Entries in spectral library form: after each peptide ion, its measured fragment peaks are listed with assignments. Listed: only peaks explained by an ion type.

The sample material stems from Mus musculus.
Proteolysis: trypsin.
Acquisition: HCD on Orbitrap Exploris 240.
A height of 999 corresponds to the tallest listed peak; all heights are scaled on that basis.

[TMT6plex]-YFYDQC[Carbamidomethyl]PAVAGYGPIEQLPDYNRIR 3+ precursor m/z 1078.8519
[
[818.378, 999] (b4)
[1106.461, 680] (b6)
[946.434, 577] (b5)
[361.203, 490] (y5 2+)
[916.447, 481] (y7-NH3)
[230.166, 478] (tag ion)
[721.399, 477] (y5)
[393.227, 376] (b1)
[703.352, 359] (b3)
[540.293, 330] (b2)
[704.369, 316] (y5-NH3)
[175.116, 308] (y1)
[1274.549, 289] (b8)
[136.074, 252] (Y immonium)
[133.041, 229] (C(cam) immonium)
[933.474, 225] (y7)
[1209.086, 191] (y21 2+)
[365.233, 187] (a1)
[169.095, 180] (internal PA)
[268.161, 156] (internal PAV)
[1200.575, 143] (y21-NH3 2+)
[1844.904, 138] (y16-NH3)
[1065.036, 138] (y19 2+)
[1373.617, 136] (b9)
[1286.623, 135] (y10-NH3)
[1157.584, 128] (y9-NH3)
[467.241, 118] (y7 2+)
[1553.780, 113] (y13-NH3)
[512.298, 112] (a2)
[1029.529, 102] (y8-NH3)
[918.441, 99] (a5)
[155.079, 97] (internal GP)
[785.908, 95] (y13 2+)
[329.124, 91] (internal C[Carbamidomethyl]PA)
[757.395, 85] (y12 2+)
[288.199, 85] (y2)
[1496.766, 83] (y12-NH3)
[1773.869, 82] (y15-NH3)
[1246.556, 78] (a8)
[1444.655, 75] (b10)
[523.781, 74] (y8 2+)
[675.358, 72] (a3)
[915.463, 69] (y7-H2O)
[244.089, 67] (internal DQ)
[895.947, 66] (y15 2+)
[397.202, 63] (internal GPIE)
[1266.599, 63] (y22 2+)
[1174.614, 59] (y9)
[1089.438, 59] (b6-NH3)
]
Conf.: confident

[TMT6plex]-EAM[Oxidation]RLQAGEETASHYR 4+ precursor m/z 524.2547
[
[110.070, 999] (H immonium)
[562.265, 721] (y4)
[633.300, 566] (y5)
[616.310, 362] (b9 2+)
[175.116, 345] (y1)
[475.234, 304] (y3)
[338.177, 303] (y2)
[680.830, 255] (b10 2+)
[230.167, 222] (tag ion)
[238.121, 197] (y3 2+)
[551.790, 176] (b8 2+)
[734.345, 162] (y6)
[863.391, 130] (y7)
]
Conf.: confident

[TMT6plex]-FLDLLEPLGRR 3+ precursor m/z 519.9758
[
[605.340, 999] (b3)
[718.421, 520] (b4)
[299.688, 338] (y5 2+)
[175.116, 249] (y1)
[598.368, 228] (y5)
[581.342, 211] (y5-NH3)
[477.290, 110] (y8 2+)
[831.503, 108] (b5)
[490.315, 94] (b2)
[230.166, 84] (tag ion)
[377.232, 82] (b1)
[424.260, 79] (internal PLGR)
[120.079, 74] (F immonium)
[371.209, 72] (y3-NH3)
[960.545, 64] (b6)
[112.085, 58] (R-NH3 immonium)
[291.175, 58] (y5-NH3 2+)
[183.146, 57] (internal PL-CO)
[690.428, 56] (a4)
[501.317, 55] (y4)
[727.407, 55] (y6)
[388.235, 43] (y3)
[484.291, 42] (y4-NH3)
[710.382, 41] (y6-NH3)
[709.396, 35] (y6-H2O)
[803.510, 31] (a5)
[199.177, 26] (internal LL-CO)
[349.238, 25] (a1)
[534.802, 23] (y9 2+)
[355.204, 22] (y6-H2O 2+)
[211.141, 21] (internal PL)
[1051.571, 18] (y9-NH3)
[251.162, 18] (y4 2+)
[840.491, 17] (y7)
[932.551, 17] (a6)
[364.208, 17] (y6 2+)
[214.126, 16] (internal GR)
[591.343, 16] (y10 2+)
[227.172, 15] (internal LL)
]
Conf.: confident

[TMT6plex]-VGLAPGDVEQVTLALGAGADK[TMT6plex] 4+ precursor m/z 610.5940
[
[570.372, 999] (b4)
[839.468, 474] (b7)
[619.351, 435] (y4)
[491.295, 399] (y2)
[499.336, 392] (b3)
[376.270, 373] (y1)
[747.407, 350] (y6)
[270.104, 308] (internal PGD)
[230.167, 162] (tag ion)
[938.536, 159] (b8)
[562.331, 150] (y3)
[1067.576, 137] (b9)
[386.254, 116] (b2)
[690.388, 108] (y5)
[471.342, 105] (a3)
[542.378, 99] (a4)
[626.268, 96] (internal PGDVEQ)
[860.490, 94] (y7)
[498.211, 87] (internal PGDVE)
[931.527, 56] (y8)
[215.136, 53] (internal TL)
[240.094, 53] (internal EQ-H2O)
[258.105, 53] (internal EQ)
[183.110, 49] (internal VT-H2O)
[187.141, 47] (internal TL-CO)
[369.171, 44] (internal PGDV)
[286.172, 42] (internal TLA)
[329.233, 40] (b1)
[724.442, 40] (b6)
[155.079, 37] (internal PG)
[1195.633, 37] (b10)
[157.131, 31] (internal LA-CO)
[200.136, 29] (internal QV-CO)
[301.239, 27] (a1)
[1044.607, 25] (y9)
[185.126, 25] (internal LA)
[357.171, 25] (internal VEQ)
[229.115, 25] (internal VE)
[242.146, 22] (internal GLA)
[201.120, 22] (internal VT)
[228.131, 21] (internal QV)
[171.110, 20] (internal GL)
[186.085, 19] (internal GAG)
]
Conf.: confident

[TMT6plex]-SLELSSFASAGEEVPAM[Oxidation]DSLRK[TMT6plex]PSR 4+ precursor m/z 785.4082
[
[120.079, 999] (F immonium)
[828.452, 567] (b6-H2O)
[846.462, 516] (b6)
[559.320, 481] (b3)
[926.991, 417] (y15-CH4SO 2+)
[719.907, 331] (y11-CH4SO 2+)
[672.402, 309] (b4)
[536.835, 277] (y7 2+)
[1006.025, 264] (y17-CH4SO 2+)
[759.431, 228] (b5)
[751.905, 180] (y11 2+)
[741.422, 156] (b5-H2O)
[833.961, 136] (y13-CH4SO 2+)
[1041.546, 133] (y18-CH4SO 2+)
[230.166, 131] (tag ion)
[958.990, 111] (y15 2+)
[993.526, 108] (b7)
[1064.564, 91] (b8)
[1038.028, 87] (y17 2+)
[430.279, 86] (b2)
[159.074, 82] (internal AS)
[187.068, 73] (internal GE)
[975.518, 70] (b7-H2O)
[528.321, 69] (y7-NH3 2+)
[865.959, 62] (y13 2+)
[743.394, 55] (y11-NH3 2+)
[950.481, 53] (y15-NH3 2+)
[1073.544, 53] (y18 2+)
[965.533, 52] (a7)
[818.466, 52] (a6)
[1072.665, 51] (y7)
[359.198, 50] (y3)
[175.116, 44] (y1)
[1133.581, 43] (b9-H2O)
]
Conf.: confident

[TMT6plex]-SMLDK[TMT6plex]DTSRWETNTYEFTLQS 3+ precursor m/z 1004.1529
[
[1208.576, 999] (b16 2+)
[216.094, 755] (y2-H2O)
[676.341, 601] (b4)
[120.079, 584] (F immonium)
[217.078, 462] (y2-NH3)
[230.167, 422] (tag ion)
[136.074, 370] (Y immonium)
[1144.053, 306] (b15 2+)
[1062.525, 299] (b14 2+)
[1282.109, 271] (b17 2+)
[1012.505, 270] (b13 2+ M+1)
[1148.623, 263] (b6)
[574.814, 255] (b6 2+)
[855.076, 205] (y19 3+)
[1053.522, 195] (b14-H2O 2+)
[1012.003, 192] (b13 2+)
[1323.628, 190] (b18-H2O 2+)
[1332.635, 165] (b18 2+)
[234.104, 160] (y2)
[904.962, 150] (b11 2+ M+1)
[738.388, 139] (b9-NH3 2+)
[561.317, 130] (b3)
[747.402, 128] (b9 2+ M+1)
[1135.548, 126] (b15-NH3 2+)
[746.900, 124] (b9 2+)
[904.460, 123] (b11 2+)
]
Conf.: confident